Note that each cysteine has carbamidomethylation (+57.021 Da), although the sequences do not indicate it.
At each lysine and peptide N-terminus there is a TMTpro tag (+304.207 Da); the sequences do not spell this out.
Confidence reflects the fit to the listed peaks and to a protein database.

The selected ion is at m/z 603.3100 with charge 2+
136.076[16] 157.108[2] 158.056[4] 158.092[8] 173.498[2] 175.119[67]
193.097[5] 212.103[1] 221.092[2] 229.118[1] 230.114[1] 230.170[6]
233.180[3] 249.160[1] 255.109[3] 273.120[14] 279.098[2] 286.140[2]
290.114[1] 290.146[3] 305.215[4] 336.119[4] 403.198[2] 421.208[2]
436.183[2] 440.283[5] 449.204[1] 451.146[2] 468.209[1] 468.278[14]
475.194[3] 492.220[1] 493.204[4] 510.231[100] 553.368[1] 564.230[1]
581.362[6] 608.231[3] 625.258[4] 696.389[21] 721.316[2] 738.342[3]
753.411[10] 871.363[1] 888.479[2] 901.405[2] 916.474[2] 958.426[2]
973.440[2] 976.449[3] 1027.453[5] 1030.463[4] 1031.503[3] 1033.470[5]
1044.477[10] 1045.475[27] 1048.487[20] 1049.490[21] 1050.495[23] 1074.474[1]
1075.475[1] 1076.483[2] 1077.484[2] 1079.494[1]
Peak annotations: 175.119 = y1 +R, 290.146 = y2 +D, 510.231 = y4 +GY, 625.258 = y5 +D, 738.342 = y6 +L, 468.278 = b1 +Y, 581.362 = b2 +L, 696.389 = b3 +D, 753.411 = b4 +G, 916.474 = b5 +Y, 1031.503 = b6 +D, 157.108 = y1-H2O, 158.092 = y1-NH3, 273.120 = y2-NH3, 436.183 = y3-NH3, 492.220 = y4-H2O, 493.204 = y4-NH3, 608.231 = y5-NH3, 721.316 = y6-NH3, 440.283 = a1, 553.368 = a2, 888.479 = a5, 193.097 = internal-GY-CO, 221.092 = internal-GY, 229.118 = internal-LD, 279.098 = internal-YD, 286.140 = internal-LDG, 336.119 = internal-DGY, 449.204 = internal-LDGY, 451.146 = internal-DGYD, 136.076 = imm(Y), 305.215 = intact tag
Proposed sequence: YLDGYDR
Est. probability: 0.99
Formula: C48[13C]7H81N11[15N]2O17; Mass error: +0.5 ppm; Intensity explained: 66%; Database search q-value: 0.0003; Neutral mass: 1204.605 Da

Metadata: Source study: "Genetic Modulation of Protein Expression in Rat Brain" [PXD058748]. The analysed material came from Rattus norvegicus. The sample: material: whole brain. Cleavage enzyme: trypsin. MS2 spectra: HCD, acquired on Orbitrap Fusion.